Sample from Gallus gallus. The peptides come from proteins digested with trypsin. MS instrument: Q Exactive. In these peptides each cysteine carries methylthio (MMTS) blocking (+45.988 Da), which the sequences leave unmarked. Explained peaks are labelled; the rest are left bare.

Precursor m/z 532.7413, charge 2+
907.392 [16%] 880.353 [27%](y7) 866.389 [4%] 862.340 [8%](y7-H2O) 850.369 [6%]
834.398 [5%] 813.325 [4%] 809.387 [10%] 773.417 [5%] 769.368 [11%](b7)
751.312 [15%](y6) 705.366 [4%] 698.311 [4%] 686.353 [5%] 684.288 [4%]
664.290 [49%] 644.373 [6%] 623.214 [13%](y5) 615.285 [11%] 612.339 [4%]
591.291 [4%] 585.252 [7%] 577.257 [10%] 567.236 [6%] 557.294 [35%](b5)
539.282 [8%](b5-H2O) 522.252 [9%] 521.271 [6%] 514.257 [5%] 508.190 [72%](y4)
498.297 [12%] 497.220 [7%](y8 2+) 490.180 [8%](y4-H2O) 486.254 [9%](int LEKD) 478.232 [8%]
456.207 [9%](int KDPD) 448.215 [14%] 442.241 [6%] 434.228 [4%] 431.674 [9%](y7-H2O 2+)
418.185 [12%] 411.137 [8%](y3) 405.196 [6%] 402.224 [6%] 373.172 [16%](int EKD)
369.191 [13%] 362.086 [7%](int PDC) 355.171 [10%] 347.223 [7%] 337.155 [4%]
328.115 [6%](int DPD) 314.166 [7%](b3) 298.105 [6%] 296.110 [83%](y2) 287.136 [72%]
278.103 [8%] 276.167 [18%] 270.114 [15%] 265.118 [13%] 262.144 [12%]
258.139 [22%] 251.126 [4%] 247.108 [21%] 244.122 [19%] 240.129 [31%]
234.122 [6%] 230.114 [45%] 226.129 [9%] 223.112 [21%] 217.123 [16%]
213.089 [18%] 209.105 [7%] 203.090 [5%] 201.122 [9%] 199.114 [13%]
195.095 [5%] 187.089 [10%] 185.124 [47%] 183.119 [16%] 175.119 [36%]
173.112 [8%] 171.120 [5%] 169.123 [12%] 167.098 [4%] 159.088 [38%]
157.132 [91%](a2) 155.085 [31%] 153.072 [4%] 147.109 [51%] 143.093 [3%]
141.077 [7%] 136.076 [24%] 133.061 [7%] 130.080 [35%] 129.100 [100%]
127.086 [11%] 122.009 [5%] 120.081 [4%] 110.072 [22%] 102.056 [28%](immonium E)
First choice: ALEKDPDCK
Est. probability: 0.99
Chemical formula: C43H73N11O16S2
Theoretical neutral mass: 1063.4678 Da
Error: +0.2 ppm
Explained intensity: 29%
Cleavages seen: 7 of 8
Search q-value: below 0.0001
From protein: Lymphocyte cytosolic protein 1 (LCP1, A0A8V0XLM7)
Protein's organism: Gallus gallus
Order not shown by the fragments: C8-K9